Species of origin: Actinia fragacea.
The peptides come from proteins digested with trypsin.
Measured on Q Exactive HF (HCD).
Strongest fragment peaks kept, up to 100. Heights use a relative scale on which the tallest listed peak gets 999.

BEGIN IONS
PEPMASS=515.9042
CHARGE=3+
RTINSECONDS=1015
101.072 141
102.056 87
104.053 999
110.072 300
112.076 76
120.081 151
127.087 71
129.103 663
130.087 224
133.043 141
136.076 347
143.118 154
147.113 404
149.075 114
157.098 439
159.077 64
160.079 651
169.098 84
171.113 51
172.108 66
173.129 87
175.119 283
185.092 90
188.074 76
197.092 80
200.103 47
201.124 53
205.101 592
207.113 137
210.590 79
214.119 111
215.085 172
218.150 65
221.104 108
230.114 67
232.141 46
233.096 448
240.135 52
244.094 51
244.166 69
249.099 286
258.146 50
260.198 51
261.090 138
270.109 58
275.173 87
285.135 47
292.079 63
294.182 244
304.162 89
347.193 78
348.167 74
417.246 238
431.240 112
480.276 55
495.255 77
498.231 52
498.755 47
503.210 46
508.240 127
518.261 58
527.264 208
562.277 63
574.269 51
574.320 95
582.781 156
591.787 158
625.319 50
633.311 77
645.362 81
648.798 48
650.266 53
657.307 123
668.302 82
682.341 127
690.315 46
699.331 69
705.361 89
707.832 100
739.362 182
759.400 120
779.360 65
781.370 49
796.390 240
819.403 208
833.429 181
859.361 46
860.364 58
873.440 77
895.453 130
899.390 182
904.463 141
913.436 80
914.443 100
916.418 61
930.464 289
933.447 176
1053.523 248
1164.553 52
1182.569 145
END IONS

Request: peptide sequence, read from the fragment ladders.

Precursor record: m/z 515.9042 | charge 3+ | neutral mass 1544.691 Da.

y ladder from the C-terminus, baseline water + proton = 19.018:
y1 147.113: +128.095 = K
y2 294.182: +147.069 = F
y3 431.240: +137.058 = H
y4 625.319: +194.079 = H(+57.02)
y5 682.341: +57.022 = G
y6 796.390: +114.049 = N
y7 895.453: +99.063 = V
y9 1053.523: +158.070 = a gap that could be A + S, or G + T
y10 1182.569: +129.046 = E
From the last y ion to the intact peptide (MH+): 363.13 = a stretch that the mass alone does not identify

Result: [363.13 Da]E[158.070 Da]VNGH[Carbamidomethyl]HFK, incomplete where a mass is shown.

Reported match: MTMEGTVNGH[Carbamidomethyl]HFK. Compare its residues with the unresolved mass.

- MTM: calculated 363.129, observed 363.13
- GT: calculated 158.069, observed 158.070
Total: 1544.686 Da calculated, 1544.691 Da from the precursor.

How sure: probable
Assignments: Imm-E at 102.06, Imm-M at 104.05, Imm-H at 110.07, Imm-F at 120.08, y1-H2O at 129.10, y1-NH3 at 130.09, y1 at 147.11, a2 at 205.10, b2-H2O at 215.09, b2 at 233.10, int GTV-H2O at 240.14, int GTV at 258.15, y2 at 294.18, y3 at 431.24, y8^2+ at 498.76, int NGH[Carbamidomethyl]H at 503.21, y9-H2O^2+ at 518.26, y9^2+ at 527.26, y10-H2O^2+ at 582.78, y10^2+ at 591.79, y4 at 625.32, y11-NH3^2+ at 648.80, y11^2+ at 657.31, y5 at 682.34, y12^2+ at 707.83, y6-NH3 at 779.36, y6 at 796.39, y7 at 895.45, y9 at 1053.52, y10-H2O at 1164.55, y10 at 1182.57